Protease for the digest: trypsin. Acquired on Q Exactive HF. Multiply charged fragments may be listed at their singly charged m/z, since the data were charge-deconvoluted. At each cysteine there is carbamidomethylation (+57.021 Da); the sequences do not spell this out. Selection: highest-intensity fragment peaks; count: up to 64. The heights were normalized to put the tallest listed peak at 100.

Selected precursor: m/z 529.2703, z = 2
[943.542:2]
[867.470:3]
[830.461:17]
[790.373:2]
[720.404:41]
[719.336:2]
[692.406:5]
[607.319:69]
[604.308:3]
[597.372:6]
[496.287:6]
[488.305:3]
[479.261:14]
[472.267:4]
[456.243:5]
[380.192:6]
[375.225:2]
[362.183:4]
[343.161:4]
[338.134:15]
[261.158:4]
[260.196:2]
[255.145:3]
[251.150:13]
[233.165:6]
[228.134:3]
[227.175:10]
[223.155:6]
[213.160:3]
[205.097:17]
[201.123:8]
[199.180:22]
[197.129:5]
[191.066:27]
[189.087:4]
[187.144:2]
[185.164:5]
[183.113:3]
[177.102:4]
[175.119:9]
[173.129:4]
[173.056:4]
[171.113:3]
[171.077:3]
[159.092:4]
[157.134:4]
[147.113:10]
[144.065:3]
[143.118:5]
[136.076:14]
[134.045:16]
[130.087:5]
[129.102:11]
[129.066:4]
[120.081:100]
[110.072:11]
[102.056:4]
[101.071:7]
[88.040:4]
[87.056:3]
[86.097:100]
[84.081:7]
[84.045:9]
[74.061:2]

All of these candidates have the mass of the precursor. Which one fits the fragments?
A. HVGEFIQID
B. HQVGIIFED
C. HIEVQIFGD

The peptide is HIEVQIFGD (C).

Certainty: 99%
Identified fragments: {"86.10": "immonium L/I", "120.08": "immonium F", "607.32": "b(5)", "720.40": "b(6)", "191.07": "y(2)", "205.10": "FG internal", "134.05": "y(1)", "338.13": "y(3)", "479.26": "b(4)", "251.15": "b(2)", "110.07": "immonium H", "84.05": "immonium E-H2O", "101.07": "immonium Q", "380.19": "b(3)", "233.17": "IF-CO internal", "223.16": "a(2)", "692.41": "a(6)", "102.06": "immonium E", "88.04": "immonium D", "173.06": "y(2)-H2O", "261.16": "IF internal", "362.18": "b(3)-H2O", "177.10": "FG-CO internal", "228.13": "VQ internal", "867.47": "b(7)"}